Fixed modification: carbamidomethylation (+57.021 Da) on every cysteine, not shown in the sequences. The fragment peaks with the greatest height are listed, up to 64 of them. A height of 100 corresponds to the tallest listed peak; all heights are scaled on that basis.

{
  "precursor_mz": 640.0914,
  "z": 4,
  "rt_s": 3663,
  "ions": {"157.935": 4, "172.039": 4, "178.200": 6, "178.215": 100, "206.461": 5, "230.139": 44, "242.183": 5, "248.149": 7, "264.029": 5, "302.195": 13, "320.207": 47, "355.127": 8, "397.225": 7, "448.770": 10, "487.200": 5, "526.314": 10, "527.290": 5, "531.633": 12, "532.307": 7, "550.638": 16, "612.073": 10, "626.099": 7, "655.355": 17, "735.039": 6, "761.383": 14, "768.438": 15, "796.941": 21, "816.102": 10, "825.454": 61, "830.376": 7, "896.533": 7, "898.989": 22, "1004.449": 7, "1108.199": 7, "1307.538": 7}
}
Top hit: LKEENFFGPK[GG]EEVKLETHIR
Match probability: 90%
Modifications: a diglycine remnant of ubiquitin on K10
Theoretical neutral mass: 2556.3336 Da
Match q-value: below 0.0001
Protein: Insulin-like growth factor 2 mRNA-binding protein 1 (IGF2BP1, Q9NZI8)
Position in protein: 474-493
Protein's organism: Homo sapiens
Measured neutral mass: 2556.336 Da
Order not shown by the fragments: L1-K2, E3-F6, P9-V13, T17-R20
Annotation: 526.314 (y4) | 655.355 (y5 +E) | 768.438 (y6 +L) | 896.533 (y7 +K) | 448.770 (y7²⁺) | 796.941 (y12²⁺) | 531.633 (y12³⁺) | 825.454 (y13²⁺ +G) | 550.638 (y13³⁺) | 898.989 (y14²⁺ +F) | 242.183 (b2 +LK) | 761.383 (b6)

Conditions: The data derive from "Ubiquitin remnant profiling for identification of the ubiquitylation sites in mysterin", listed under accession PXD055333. Taxon: Homo sapiens. Recorded for this sample: strain: HEK293T; material: cells; genotype: mysterin RING finger mutant (H4014N) overexpression; extract: K-ε-GG ubiquitin remnant peptide enrichment. Proteins were cut into peptides with trypsin. Spectra from Orbitrap Fusion Lumos, fragmentation method HCD.